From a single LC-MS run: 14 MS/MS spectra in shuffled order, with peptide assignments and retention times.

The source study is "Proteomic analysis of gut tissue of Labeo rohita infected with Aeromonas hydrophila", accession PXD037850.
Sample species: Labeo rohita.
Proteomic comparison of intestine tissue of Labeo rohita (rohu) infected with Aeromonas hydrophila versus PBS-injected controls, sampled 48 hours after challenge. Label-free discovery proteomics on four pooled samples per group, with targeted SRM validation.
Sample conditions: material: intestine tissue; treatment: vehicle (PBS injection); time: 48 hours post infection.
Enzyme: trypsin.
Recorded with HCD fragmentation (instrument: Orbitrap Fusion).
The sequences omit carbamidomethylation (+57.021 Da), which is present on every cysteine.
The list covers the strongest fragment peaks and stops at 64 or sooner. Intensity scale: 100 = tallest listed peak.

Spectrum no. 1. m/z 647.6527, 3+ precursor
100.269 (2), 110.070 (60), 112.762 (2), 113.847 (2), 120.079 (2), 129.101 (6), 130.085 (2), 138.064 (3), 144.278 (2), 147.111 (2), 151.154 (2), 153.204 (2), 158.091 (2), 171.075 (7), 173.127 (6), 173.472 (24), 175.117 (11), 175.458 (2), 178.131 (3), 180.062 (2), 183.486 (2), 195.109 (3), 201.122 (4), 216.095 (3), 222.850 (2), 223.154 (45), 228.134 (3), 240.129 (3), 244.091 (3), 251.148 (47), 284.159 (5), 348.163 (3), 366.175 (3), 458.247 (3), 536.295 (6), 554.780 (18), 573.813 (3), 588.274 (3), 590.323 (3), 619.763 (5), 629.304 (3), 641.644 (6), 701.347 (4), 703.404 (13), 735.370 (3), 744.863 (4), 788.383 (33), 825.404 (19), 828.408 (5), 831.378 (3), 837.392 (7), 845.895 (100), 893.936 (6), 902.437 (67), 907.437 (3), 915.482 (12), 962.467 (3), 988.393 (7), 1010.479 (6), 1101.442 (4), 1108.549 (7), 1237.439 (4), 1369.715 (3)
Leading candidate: HLDSSSNERPDISSLQR (99%)
Interpreted peaks:
  110.070 H immonium
  158.091 y1-NH3
  173.127 int(IS-CO)
  175.117 y1
  201.122 int(IS)
  216.095 int(NE-CO)
  223.154 a2
  244.091 int(NE)
  251.148 b2
  348.163 b3-H2O
  366.175 b3
  458.247 y8 2+
  536.295 y9 2+
  590.323 y5
  619.763 b11 2+
  641.644 precursor-H2O 3+
  701.347 y12 2+
  703.404 y6
  744.863 y13 2+
  788.383 y14 2+
  837.392 y15-NH3 2+
  845.895 y15 2+
  902.437 y16 2+
  915.482 y8
Eluted at 39.1 min

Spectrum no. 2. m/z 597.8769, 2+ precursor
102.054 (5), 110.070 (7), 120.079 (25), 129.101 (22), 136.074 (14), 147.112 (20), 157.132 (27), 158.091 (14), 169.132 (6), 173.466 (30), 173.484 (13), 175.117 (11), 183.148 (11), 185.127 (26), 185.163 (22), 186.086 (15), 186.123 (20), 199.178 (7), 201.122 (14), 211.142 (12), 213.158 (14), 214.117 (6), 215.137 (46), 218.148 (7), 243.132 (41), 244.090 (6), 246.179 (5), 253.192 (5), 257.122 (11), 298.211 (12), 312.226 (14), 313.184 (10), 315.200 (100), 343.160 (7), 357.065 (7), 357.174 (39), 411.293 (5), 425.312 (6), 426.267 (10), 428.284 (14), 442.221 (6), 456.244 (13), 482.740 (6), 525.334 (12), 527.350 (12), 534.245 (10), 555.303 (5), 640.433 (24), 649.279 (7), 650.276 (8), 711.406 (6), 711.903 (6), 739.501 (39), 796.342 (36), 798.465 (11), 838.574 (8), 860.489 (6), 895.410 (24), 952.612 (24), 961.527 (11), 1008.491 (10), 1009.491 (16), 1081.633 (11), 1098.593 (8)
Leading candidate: IENVVLVIPAK (99%)
Interpreted peaks:
  102.054 E immonium
  129.101 y1-H2O
  147.112 y1
  183.148 int(IP-CO)
  185.163 int(VL-CO)
  186.123 int(NV-CO)
  201.122 y2-NH3
  211.142 int(IP)
  213.158 int(VL)
  214.117 int(NV)
  215.137 a2
  218.148 y2
  243.132 b2
  244.090 int(EN)
  312.226 int(VVL)
  313.184 int(NVV)
  315.200 y3
  343.160 int(ENV)
  357.174 b3
  411.293 int(VVLV)
  426.267 int(NVVL)
  428.284 y4
  456.244 b4
  527.350 y5
  555.303 b5
  640.433 y6
  739.501 y7
  838.574 y8
  952.612 y9
Looks chimeric with: ALLVFDETER (2+), giving y1 175.117, b2 185.127, b3 298.211, y4 534.245, y6 796.342, y7 895.410, y8 1008.491
Eluted at 69.0 min

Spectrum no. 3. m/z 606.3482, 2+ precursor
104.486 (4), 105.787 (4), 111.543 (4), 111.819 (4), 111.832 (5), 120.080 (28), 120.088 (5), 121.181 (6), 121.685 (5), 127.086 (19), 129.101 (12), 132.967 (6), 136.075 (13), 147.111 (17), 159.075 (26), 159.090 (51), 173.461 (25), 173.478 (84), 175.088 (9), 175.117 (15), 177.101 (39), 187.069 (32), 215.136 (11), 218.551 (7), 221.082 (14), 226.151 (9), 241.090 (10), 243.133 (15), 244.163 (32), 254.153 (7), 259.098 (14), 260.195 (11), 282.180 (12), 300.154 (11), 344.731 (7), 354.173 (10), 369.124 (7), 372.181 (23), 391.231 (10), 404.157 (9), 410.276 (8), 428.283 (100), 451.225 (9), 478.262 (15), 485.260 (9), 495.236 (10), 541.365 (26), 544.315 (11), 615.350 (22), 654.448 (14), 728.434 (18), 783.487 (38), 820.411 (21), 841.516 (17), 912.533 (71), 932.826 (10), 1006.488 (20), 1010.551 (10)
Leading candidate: DAIEEILPALK (99%)
Interpreted peaks:
  129.101 y1-H2O
  147.111 y1
  159.075 a2
  187.069 b2
  260.195 y2
  282.180 int(LPA)
  300.154 b3
  410.276 y4-H2O
  428.283 y4
  541.365 y5
  654.448 y6
  783.487 y7
  912.533 y8
Looks chimeric with: GFWDNISFPK (2+), giving y2 244.163, y3 391.231, y4 478.262, y7 820.411, y8 1006.488
Eluted at 89.5 min

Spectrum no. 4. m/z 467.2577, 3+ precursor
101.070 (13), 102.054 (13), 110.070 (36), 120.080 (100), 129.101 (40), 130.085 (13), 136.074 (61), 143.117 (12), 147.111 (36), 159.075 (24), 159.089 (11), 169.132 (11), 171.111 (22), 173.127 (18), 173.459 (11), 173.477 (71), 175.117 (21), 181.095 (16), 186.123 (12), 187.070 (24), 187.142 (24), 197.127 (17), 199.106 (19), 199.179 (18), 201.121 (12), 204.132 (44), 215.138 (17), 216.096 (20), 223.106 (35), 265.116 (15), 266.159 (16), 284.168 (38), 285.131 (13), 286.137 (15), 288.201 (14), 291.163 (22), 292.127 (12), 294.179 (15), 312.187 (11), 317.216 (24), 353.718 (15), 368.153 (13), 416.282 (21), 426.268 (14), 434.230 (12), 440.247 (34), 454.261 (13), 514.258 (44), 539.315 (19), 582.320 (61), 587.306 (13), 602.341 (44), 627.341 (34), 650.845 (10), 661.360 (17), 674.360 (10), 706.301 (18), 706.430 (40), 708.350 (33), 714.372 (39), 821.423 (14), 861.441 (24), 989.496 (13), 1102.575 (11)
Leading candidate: VPTLQFSLTEHK (99%)
Interpreted peaks:
  101.070 Q immonium
  102.054 E immonium
  110.070 H immonium
  120.080 F immonium
  129.101 y1-H2O
  130.085 y1-NH3
  147.111 y1
  169.132 a2
  197.127 b2
  266.159 y2-H2O
  284.168 y2
  294.179 int(PTL-H2O)
  312.187 int(PTL)
  368.153 int(TEH)
  434.230 y11 3+
  440.247 int(PTLQ)
  514.258 y4
  539.315 b5
  627.341 y5
  650.845 y11 2+
  714.372 y6
  861.441 y7
  989.496 y8
  1102.575 y9
Eluted at 60.4 min

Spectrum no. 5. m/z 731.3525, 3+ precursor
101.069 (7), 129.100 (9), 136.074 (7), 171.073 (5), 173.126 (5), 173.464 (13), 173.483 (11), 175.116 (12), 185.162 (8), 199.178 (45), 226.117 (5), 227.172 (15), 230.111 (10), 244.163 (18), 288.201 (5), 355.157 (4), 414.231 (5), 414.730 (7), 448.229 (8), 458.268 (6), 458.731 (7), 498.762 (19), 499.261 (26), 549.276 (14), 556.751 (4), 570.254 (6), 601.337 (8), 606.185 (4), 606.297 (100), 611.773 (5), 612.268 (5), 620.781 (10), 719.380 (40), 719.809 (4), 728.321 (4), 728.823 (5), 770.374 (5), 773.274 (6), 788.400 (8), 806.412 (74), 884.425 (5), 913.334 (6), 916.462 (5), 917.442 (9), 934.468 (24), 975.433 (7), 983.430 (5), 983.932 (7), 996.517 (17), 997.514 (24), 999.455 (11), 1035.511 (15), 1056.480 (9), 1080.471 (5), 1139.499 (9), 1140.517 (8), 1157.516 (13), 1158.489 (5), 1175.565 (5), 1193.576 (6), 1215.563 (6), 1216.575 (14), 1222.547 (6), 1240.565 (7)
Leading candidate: LIYDHQNDGTTQSLGTCLR (99%)
Interpreted peaks:
  101.069 Q immonium
  136.074 Y immonium
  175.116 y1
  199.178 a2
  227.172 b2
  230.111 int(TQ)
  288.201 y2
  448.229 y3
  458.731 y8-H2O 2+
  549.276 y4
  570.254 b10-H2O 2+
  606.297 y5
  620.781 b11-H2O 2+
  719.380 y6
  728.321 b13-H2O 2+
  728.823 b13-NH3 2+
  770.374 b6
  788.400 y7-H2O
  806.412 y7
  884.425 b7
  916.462 y8-H2O
  917.442 y8-NH3
  934.468 y8
  983.430 y17 2+
  983.932 y17 2+ isotope
  999.455 b8
  1035.511 y9
  1056.480 b9
  1139.499 b10-H2O
  1157.516 b10
  1175.565 y11-H2O
  1193.576 y11
  1240.565 b11-H2O
Eluted at 54.6 min

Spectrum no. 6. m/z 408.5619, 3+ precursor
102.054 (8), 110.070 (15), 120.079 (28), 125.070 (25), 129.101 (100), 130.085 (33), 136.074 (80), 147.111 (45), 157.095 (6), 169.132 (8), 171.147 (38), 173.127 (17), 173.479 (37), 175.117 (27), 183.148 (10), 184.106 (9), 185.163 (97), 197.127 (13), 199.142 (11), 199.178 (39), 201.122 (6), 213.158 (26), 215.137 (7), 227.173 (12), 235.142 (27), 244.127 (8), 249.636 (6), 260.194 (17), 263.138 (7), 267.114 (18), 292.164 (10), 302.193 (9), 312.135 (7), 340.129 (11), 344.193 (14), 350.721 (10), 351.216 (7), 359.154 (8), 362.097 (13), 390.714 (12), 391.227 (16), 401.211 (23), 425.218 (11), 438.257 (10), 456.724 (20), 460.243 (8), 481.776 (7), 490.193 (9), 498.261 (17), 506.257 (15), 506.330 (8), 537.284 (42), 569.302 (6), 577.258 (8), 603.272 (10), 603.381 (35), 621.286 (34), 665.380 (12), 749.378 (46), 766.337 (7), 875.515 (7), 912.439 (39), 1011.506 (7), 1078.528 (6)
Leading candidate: IVVYKDDMLK (99%)
Interpreted peaks:
  129.101 y1-H2O
  130.085 y1-NH3
  136.074 Y immonium
  147.111 y1
  185.163 a2
  213.158 b2
  260.194 y2
  302.193 b5 2+
  359.154 int(KDD)
  362.097 int(DDM)
  391.227 int(VYK)
  456.724 y7 2+
  490.193 int(KDDM)
  506.257 y4
  603.272 y5-H2O
  603.381 b5
  621.286 y5
  749.378 y6
  912.439 y7
  1011.506 y8
Eluted at 47.7 min

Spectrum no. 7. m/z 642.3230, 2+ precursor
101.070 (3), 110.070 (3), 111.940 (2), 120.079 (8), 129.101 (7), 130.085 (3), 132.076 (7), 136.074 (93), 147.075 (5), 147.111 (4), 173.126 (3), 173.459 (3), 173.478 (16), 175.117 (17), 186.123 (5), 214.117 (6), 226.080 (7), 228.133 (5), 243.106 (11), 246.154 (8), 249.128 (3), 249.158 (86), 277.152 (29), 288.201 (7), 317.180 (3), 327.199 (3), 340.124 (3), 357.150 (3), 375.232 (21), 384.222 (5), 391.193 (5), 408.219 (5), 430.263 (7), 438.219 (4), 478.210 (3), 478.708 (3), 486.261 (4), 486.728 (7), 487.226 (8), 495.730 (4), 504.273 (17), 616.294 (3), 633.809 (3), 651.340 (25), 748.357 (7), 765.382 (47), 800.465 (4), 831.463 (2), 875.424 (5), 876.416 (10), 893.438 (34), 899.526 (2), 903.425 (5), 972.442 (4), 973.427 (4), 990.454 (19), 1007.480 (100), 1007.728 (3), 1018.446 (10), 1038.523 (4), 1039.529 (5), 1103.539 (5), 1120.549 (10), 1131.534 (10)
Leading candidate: YLNQNFESLR (99%)
Interpreted peaks:
  101.070 Q immonium
  120.079 F immonium
  136.074 Y immonium
  175.117 y1
  228.133 int(LN)
  243.106 int(NQ)
  249.158 a2
  277.152 b2
  288.201 y2
  357.150 int(NQN)
  375.232 y3
  391.193 b3
  438.219 y7-H2O 2+
  486.261 y4-H2O
  495.730 y8-NH3 2+
  504.273 y4
  633.809 precursor-NH3 2+
  651.340 y5
  748.357 y6-NH3
  765.382 y6
  875.424 y7-H2O
  876.416 y7-NH3
  893.438 y7
  990.454 y8-NH3
  1007.480 y8
  1103.539 y9-NH3
Eluted at 56.4 min

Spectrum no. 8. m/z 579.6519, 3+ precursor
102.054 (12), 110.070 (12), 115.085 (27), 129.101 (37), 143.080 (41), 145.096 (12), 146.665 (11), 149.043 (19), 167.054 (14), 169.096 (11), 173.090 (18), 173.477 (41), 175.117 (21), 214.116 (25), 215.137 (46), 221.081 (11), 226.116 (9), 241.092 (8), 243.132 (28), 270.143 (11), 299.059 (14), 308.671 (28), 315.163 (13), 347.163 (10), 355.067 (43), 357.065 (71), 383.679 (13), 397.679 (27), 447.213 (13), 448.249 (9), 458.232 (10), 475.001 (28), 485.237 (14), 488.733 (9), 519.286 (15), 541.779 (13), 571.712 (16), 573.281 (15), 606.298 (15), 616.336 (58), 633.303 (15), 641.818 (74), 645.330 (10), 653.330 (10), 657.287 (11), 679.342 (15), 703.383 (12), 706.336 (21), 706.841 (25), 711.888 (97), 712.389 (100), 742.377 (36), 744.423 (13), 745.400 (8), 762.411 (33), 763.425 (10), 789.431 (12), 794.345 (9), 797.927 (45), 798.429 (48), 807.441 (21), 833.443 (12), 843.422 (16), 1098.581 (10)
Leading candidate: AAATPARPAADKPATATR (99%)
Interpreted peaks:
  115.085 a2
  143.080 b2
  175.117 y1
  214.116 b3
  270.143 int(ATP)
  308.671 y6 2+
  315.163 b4
  448.249 y4
  519.286 y5
  616.336 y6
  711.888 y14 2+
  712.389 y14 2+ isotope
  744.423 y7
  762.411 y15 2+
  789.431 b9-H2O
  797.927 y16 2+
  798.429 y16 2+ isotope
  807.441 b9
  833.443 y17 2+
  1098.581 y11
Eluted at 21.3 min

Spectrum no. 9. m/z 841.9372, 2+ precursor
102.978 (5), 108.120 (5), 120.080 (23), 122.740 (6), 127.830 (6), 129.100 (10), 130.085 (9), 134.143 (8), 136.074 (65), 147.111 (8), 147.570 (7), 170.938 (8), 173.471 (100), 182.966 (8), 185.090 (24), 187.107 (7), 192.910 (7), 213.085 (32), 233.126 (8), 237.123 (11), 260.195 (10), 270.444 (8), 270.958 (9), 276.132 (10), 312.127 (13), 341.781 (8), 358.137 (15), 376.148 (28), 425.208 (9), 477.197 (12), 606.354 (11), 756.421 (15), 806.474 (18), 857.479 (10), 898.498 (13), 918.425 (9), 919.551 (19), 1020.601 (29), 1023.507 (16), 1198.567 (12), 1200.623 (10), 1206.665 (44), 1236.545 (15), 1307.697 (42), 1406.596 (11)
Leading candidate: DPYTGETISLFQALK (99%)
Interpreted peaks:
  120.080 F immonium
  129.100 y1-H2O
  130.085 y1-NH3
  136.074 Y immonium
  147.111 y1
  185.090 a2
  213.085 b2
  260.195 y2
  276.132 int(FQ)
  358.137 b3-H2O
  376.148 b3
  477.197 b4
  606.354 y5
  806.474 y7
  919.551 y8
  1020.601 y9
  1206.665 y11
  1307.697 y12
Eluted at 95.2 min

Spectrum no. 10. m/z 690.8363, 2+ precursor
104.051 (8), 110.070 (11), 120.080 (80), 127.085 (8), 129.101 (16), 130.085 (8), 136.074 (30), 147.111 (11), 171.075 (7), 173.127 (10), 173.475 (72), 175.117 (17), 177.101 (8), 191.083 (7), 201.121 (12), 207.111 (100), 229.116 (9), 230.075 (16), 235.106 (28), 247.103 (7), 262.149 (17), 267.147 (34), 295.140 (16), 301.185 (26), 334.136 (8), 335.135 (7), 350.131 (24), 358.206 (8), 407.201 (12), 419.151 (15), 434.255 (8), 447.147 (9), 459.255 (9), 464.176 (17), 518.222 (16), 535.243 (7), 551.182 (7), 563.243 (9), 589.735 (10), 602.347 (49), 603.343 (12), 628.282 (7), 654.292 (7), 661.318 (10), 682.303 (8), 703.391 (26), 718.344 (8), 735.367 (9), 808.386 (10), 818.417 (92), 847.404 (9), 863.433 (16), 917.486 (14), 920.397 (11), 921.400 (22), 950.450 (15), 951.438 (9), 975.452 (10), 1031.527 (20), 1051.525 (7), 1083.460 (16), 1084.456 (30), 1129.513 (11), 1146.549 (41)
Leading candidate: SFDNVDTPASSLK (99%)
Interpreted peaks:
  120.080 F immonium
  129.101 y1-H2O
  130.085 y1-NH3
  147.111 y1
  173.127 int(SL-CO)
  201.121 int(SL)
  207.111 a2
  230.075 int(DN)
  235.106 b2
  350.131 b3
  434.255 y4
  447.147 b4-NH3
  464.176 b4
  535.243 a5
  563.243 b5
  602.347 y6
  703.391 y7
  818.417 y8
  917.486 y9
  1031.527 y10
  1129.513 y11-NH3
  1146.549 y11
Eluted at 52.9 min

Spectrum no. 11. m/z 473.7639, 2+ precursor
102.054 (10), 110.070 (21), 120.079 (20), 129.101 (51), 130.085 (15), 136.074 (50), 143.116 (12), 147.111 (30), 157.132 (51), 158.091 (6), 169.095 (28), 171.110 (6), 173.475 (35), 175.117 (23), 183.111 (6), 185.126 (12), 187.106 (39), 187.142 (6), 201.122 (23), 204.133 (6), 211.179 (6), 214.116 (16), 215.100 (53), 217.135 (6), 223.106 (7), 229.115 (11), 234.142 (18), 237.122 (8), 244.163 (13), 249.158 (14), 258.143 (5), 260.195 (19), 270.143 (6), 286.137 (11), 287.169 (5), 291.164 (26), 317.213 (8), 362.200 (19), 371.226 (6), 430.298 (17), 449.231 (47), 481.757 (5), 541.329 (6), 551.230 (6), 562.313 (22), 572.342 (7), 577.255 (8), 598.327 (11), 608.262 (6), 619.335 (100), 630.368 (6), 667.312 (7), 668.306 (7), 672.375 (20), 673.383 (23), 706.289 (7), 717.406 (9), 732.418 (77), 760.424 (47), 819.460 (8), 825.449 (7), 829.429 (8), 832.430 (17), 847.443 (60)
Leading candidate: VDLGLSAGSK (99%)
Interpreted peaks:
  129.101 y1-H2O
  130.085 y1-NH3
  143.116 int(LG-CO)
  147.111 y1
  171.110 int(LG)
  183.111 int(LS-H2O)
  187.106 a2
  201.122 int(LS)
  215.100 b2
  229.115 int(DL)
  234.142 y2
  258.143 int(GLS)
  286.137 int(DLG)
  291.164 y3
  362.200 y4
  371.226 int(LGLS)
  449.231 y5
  562.313 y6
  619.335 y7
  732.418 y8
  829.429 y9-H2O
  847.443 y9
Eluted at 45.9 min

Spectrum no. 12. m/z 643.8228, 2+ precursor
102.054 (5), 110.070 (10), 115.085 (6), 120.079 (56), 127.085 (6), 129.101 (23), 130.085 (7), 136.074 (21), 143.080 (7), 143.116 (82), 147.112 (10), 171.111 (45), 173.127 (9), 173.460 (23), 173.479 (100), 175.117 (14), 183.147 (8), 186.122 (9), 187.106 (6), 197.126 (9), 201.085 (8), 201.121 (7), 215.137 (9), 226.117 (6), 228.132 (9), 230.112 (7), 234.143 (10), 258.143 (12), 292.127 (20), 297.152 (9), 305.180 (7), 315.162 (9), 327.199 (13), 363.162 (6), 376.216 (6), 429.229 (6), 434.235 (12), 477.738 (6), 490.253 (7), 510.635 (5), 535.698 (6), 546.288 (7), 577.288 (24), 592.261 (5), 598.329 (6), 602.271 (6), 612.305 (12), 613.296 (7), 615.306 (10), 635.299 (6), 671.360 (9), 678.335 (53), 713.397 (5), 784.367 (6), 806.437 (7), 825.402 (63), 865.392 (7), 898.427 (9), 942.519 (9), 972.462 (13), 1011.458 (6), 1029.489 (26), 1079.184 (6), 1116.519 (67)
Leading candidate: AVSGFFTSNAASK (99%)
Interpreted peaks:
  115.085 int(AA-CO)
  120.079 F immonium
  129.101 y1-H2O
  130.085 y1-NH3
  143.080 int(AA)
  143.116 a2
  147.112 y1
  171.111 b2
  187.106 int(VS)
  230.112 int(AAS)
  234.143 y2
  258.143 b3
  292.127 int(SGF)
  297.152 b4-H2O
  305.180 y3
  315.162 b4
  376.216 y4
  477.738 y9-H2O 2+
  490.253 y5
  577.288 y6
  635.299 precursor-NH3 2+
  678.335 y7
  825.402 y8
  972.462 y9
  1029.489 y10
  1116.519 y11
Eluted at 52.1 min

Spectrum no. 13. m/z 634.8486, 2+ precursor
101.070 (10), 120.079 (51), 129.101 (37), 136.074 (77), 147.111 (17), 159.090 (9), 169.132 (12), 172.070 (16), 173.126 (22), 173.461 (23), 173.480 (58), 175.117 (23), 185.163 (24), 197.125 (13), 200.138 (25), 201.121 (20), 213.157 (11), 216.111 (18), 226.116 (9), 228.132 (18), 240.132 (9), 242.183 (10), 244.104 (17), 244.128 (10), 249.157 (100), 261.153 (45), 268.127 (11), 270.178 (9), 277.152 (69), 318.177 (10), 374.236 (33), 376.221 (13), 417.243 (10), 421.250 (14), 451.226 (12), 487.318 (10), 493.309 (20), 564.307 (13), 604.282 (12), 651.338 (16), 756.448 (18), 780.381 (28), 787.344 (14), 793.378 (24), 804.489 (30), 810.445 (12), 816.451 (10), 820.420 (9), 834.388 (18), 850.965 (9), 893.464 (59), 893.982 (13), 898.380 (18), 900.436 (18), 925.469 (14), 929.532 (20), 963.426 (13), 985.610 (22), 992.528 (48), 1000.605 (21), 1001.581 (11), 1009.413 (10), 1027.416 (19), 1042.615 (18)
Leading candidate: YLVLENYIGGK (99%)
Interpreted peaks:
  129.101 y1-H2O
  136.074 Y immonium
  147.111 y1
  228.132 int(IGG)
  244.128 y3-NH3
  249.157 a2
  261.153 y3
  277.152 b2
  374.236 y4
  376.221 b3
  651.338 y6
  780.381 y7
  893.464 y8
  992.528 y9
Looks chimeric with: ISGQGVDKDPVGLFILNK (3+), giving b2 201.121, y4 487.318, y7 804.489, b9 900.436, y9 1000.605
Eluted at 74.2 min

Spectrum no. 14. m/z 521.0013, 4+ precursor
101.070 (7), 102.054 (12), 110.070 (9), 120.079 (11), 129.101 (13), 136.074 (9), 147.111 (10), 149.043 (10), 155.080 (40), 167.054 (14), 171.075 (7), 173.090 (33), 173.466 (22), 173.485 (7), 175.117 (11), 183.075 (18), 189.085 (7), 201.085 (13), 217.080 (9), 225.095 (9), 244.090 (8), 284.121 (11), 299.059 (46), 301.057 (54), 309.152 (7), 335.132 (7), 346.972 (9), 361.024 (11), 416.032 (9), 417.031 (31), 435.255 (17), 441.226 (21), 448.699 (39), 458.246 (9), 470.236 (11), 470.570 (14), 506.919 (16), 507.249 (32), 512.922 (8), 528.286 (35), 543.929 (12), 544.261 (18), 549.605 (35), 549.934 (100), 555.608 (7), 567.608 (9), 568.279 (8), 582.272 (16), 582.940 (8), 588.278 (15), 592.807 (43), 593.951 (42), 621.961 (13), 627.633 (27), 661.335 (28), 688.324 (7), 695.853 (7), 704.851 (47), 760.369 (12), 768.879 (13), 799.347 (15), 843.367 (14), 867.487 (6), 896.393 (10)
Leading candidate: EATDQQSHEGEAALRPWR (99%)
Interpreted peaks:
  101.070 Q immonium
  102.054 a1
  110.070 H immonium
  173.090 a2
  175.117 y1
  183.075 b2-H2O
  201.085 b2
  284.121 b3-H2O
  435.255 y7 2+
  441.226 y11 3+
  458.246 y3
  470.236 y12 3+
  470.570 y12 3+ isotope
  512.922 y13 3+
  528.286 y9 2+
  555.608 y14 3+
  592.807 y10 2+
  593.951 y15 3+
  627.633 y16 3+
  661.335 y11 2+
  704.851 y12 2+
  760.369 y13-NH3 2+
  768.879 y13 2+
Eluted at 41.4 min